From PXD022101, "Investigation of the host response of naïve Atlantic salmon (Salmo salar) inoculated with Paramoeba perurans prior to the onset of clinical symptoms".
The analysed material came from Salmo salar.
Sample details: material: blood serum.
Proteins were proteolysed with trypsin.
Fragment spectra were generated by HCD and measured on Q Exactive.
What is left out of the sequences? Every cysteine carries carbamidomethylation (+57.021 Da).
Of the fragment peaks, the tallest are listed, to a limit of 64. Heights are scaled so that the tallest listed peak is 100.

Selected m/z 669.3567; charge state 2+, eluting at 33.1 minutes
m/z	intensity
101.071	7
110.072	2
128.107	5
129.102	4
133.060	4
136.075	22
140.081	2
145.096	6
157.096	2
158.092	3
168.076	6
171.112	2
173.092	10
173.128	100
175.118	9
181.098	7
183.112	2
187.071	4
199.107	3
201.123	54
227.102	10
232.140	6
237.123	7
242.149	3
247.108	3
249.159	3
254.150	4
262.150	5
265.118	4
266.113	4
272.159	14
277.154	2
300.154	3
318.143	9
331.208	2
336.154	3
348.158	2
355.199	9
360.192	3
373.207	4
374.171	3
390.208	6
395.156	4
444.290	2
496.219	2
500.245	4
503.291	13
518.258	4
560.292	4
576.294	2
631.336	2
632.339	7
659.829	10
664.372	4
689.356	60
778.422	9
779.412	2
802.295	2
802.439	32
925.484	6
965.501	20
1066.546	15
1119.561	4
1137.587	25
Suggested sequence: TVATYLGEIQSR (confidence 0.99)
Theoretical neutral mass: 1336.6987 Da | Explained intensity: 80% | Bonds covered: 10 of 11 | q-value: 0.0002
What each peak is:
101.071	7	Imm-Q
110.072	2	n/a
128.107	5	n/a
129.102	4	n/a
133.060	4	n/a
136.075	22	Imm-Y
140.081	2	n/a
145.096	6	internal AT-28
157.096	2	n/a
158.092	3	y1-17
168.076	6	n/a
171.112	2	internal VA
173.092	10	internal AT
173.128	100	a2
175.118	9	y1
181.098	7	n/a
183.112	2	b2-18
187.071	4	internal GE
199.107	3	n/a
201.123	54	b2
227.102	10	n/a
232.140	6	n/a
237.123	7	internal TY-28
242.149	3	internal IQ
247.108	3	internal TY-18
249.159	3	internal YL-28
254.150	4	b3-18
262.150	5	y2
265.118	4	internal TY
266.113	4	n/a
272.159	14	b3
277.154	2	internal YL
300.154	3	internal LGE
318.143	9	internal ATY-18
331.208	2	n/a
336.154	3	internal ATY
348.158	2	n/a
355.199	9	b4-18
360.192	3	n/a
373.207	4	b4
374.171	3	n/a
390.208	6	y3
395.156	4	n/a
444.290	2	n/a
496.219	2	n/a
500.245	4	n/a
503.291	13	y4
518.258	4	b5-18
560.292	4	y10-18(2+)
576.294	2	n/a
631.336	2	n/a
632.339	7	y5
659.829	10	n/a
664.372	4	n/a
689.356	60	y6
778.422	9	n/a
779.412	2	n/a
802.295	2	n/a
802.439	32	y7
925.484	6	n/a
965.501	20	y8
1066.546	15	y9
1119.561	4	n/a
1137.587	25	y10